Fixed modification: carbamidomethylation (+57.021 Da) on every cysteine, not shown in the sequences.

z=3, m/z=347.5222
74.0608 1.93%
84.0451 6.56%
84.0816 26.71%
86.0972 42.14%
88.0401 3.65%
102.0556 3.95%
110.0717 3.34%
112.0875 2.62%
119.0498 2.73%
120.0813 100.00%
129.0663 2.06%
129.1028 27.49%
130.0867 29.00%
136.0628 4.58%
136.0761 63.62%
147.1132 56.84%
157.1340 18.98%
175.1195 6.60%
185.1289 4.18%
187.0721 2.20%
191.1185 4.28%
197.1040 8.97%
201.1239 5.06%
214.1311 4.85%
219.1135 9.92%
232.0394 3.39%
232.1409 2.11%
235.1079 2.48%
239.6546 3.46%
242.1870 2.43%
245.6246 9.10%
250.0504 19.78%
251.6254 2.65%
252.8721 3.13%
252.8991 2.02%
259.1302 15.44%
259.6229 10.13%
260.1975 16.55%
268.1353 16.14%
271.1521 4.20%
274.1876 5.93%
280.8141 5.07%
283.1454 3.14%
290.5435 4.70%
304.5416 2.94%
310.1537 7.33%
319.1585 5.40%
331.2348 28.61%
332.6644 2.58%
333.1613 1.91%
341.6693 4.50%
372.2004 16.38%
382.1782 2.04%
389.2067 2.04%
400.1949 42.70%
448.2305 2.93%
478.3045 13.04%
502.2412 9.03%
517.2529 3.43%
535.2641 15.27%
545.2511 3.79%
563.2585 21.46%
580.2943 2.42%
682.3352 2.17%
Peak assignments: 147.11 -> y1 +K, 74.06 -> y1++, 260.20 -> y2 +I, 331.23 -> y3 +A, 478.30 -> y4 +F, 239.65 -> y4++, 214.13 -> b2 +GR, 271.15 -> b3 +G, 400.19 -> b4 +E, 563.26 -> b5 +Y, 129.10 -> y1-H2O, 130.09 -> y1-NH3, 242.19 -> y2-H2O, 197.10 -> b2-NH3, 545.25 -> b5-H2O, 372.20 -> a4, 535.26 -> a5, 157.13 -> internal-AI-CO, 185.13 -> internal-AI, 187.07 -> internal-GE, 191.12 -> internal-FA-CO, 219.11 -> internal-FA, 382.18 -> internal-YFA, 84.05 -> Imm-E-H2O, 84.08 -> Imm-K-NH3, 86.10 -> Imm-L/I, 102.06 -> Imm-E, 112.09 -> Imm-R-NH3, 120.08 -> Imm-F, 136.08 -> Imm-Y
Putative IDs:
* GRGEYFAIK [0.99]
Mods: none
Monoisotopic mass: 1039.5451 Da
Error: -0.3 ppm
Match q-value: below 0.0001
Neutral mass: 1039.545 Da
Order not fixed by the main ion series: G1-R2

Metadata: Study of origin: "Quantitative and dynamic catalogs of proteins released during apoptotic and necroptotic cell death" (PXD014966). The specimen is from Homo sapiens. Conditions of this sample: time: 7 h; method: label-free. The protease here was trypsin. These are HCD spectra.